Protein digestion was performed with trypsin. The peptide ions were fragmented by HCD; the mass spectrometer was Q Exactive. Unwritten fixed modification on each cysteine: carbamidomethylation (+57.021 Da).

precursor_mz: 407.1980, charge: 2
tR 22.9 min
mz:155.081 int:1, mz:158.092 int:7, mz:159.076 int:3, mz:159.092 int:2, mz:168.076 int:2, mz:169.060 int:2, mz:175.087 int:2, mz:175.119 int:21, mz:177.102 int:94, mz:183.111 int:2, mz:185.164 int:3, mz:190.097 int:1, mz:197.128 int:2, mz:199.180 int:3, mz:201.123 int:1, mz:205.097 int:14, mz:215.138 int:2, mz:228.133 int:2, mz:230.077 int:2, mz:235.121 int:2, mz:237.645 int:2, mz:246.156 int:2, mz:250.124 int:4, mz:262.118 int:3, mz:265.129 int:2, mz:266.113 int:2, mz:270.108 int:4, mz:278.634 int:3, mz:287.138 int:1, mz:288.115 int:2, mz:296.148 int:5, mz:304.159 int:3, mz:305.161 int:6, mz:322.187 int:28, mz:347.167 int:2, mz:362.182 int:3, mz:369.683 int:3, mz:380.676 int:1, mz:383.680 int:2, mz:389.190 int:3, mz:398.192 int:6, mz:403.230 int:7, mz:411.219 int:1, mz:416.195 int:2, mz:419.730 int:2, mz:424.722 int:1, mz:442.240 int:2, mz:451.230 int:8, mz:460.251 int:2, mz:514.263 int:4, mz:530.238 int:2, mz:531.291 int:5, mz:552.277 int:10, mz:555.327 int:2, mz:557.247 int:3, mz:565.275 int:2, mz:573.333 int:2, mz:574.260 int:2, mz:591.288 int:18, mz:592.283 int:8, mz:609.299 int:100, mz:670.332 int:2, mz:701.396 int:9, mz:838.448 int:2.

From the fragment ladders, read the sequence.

The precursor m/z of 407.1980 at charge 2+ translates to a neutral mass of 812.381 Da.

Reading from the C-terminal end, the y series starts at water plus a proton (19.018):
y1 175.119: +156.101 = R
y2 322.187: +147.068 = F
y3 451.230: +129.043 = E
y4 552.277: +101.047 = T
y5 609.299: +57.022 = G
Gap from the last y ion to MH+: 204.09 = perhaps F + G (order unknown)

b series, N-terminal end first, starting from the mass of a proton (1.007):
b2 205.097: +204.090 = perhaps F + G (order unknown)
b3 262.118: +57.021 = G

Putting the steps together: <204.090>GTEFR. This is not a full sequence.

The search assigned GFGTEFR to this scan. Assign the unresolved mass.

204.090 Da is GF, whose residues add up to 204.090.
Whole peptide: calculated 812.382 Da, measured 812.381.

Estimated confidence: secure, 99%
Fragment assignments: {"175.119": "y(1)", "322.187": "y(2)", "451.230": "y(3)", "552.277": "y(4)", "609.299": "y(5)", "205.097": "b(2)", "262.118": "b(3)", "158.092": "y(1)-NH3", "305.161": "y(2)-NH3", "591.288": "y(5)-H2O", "296.148": "y(5)-H2O^2", "369.683": "y(6)-H2O^2", "177.102": "a(2)", "398.192": "p-H2O^2", "159.076": "GT internal"}